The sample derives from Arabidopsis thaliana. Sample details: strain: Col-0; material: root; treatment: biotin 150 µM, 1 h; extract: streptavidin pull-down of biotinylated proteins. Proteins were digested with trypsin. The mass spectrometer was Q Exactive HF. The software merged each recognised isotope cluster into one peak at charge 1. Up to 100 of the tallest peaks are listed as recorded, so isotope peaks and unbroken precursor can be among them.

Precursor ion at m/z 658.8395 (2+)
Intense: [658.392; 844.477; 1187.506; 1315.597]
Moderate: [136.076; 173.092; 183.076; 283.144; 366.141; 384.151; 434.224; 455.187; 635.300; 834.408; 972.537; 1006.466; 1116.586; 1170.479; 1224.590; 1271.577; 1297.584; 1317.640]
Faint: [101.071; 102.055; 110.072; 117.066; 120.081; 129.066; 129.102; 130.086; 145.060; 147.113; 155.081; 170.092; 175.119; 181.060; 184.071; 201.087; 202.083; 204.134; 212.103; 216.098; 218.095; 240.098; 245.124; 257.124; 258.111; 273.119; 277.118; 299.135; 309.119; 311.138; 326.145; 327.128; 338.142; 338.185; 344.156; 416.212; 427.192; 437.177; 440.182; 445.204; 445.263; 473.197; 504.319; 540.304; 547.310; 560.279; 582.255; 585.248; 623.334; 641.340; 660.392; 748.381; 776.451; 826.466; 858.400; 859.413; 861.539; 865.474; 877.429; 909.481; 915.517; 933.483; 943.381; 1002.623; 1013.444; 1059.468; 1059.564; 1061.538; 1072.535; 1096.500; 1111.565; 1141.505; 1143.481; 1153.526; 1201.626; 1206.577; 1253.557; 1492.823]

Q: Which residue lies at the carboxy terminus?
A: It is lysine (K).

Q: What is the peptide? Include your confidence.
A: EAGSGAPSLLETGK (confident)

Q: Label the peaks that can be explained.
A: a1 = 102.055, y1-H2O = 129.102, y1-NH3 = 130.086, y1 = 147.113, a2 = 173.092, b2-H2O = 183.076, GSG-H2O internal = 184.071, b2 = 201.087, GSG internal = 202.083, y2 = 204.134, AGS internal = 216.098, b3-H2O = 240.098, b3 = 258.111, AGSG internal = 273.119, b4-H2O = 327.128, b5-H2O = 384.151, y4-H2O = 416.212, y4 = 434.224, a6 = 445.204, b6-H2O = 455.187, b6 = 473.197, PSLLE internal = 540.304, y5 = 547.310, y8-H2O = 826.466, y8 = 844.477, y9 = 915.517, y10 = 972.537, y11 = 1059.564, y12 = 1116.586

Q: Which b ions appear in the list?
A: b2, b3 and b6.

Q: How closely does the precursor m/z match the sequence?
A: m/z calculated: 658.8383. Resulting error: +1.9 ppm.